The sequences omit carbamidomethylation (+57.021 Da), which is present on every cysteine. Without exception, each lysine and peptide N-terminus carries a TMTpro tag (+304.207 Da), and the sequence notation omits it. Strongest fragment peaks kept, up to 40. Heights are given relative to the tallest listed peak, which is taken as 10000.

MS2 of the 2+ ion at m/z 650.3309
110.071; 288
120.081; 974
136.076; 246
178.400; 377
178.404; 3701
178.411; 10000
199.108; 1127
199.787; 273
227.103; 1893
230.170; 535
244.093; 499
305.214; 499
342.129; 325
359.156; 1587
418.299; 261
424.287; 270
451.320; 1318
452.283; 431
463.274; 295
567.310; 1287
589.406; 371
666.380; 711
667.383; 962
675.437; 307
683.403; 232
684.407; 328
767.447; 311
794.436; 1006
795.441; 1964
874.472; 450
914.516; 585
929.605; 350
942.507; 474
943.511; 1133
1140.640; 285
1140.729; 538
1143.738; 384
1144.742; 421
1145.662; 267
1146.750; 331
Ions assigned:
359.156 → y3 +PEN
452.283 → b1 +F
567.310 → b2 +D
666.380 → b3 +V
794.436 → b4 +Q
244.093 → y2-H2O
342.129 → y3-NH3
424.287 → a1
120.081 → immonium F
305.214 → cleaved tag
Peptide matches:
  FDVQFPEN: very high
Elemental formula: C54[13C]7H87N11[15N]2O18
Precursor error: +0.4 ppm
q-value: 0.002
From protein: DnaJ homolog subfamily A member 2 (DNAJA2, O60884)
Residues: 333-340
Organism: Homo sapiens
Peptide ends: one end was not made by the enzyme

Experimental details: Sample source (organism): Homo sapiens. Sample conditions: strain: HCT116; material: cell lysate; extract: soluble fraction after 48-58 °C heat gradient; multiplexed treatments: water control, O-acetyl-ADP-ribose, ADP-ribose, nicotinamide, NAD, AMP (1 mM each). Protease for the digest: trypsin. MS/MS on Orbitrap Fusion Lumos, fragmentation by HCD.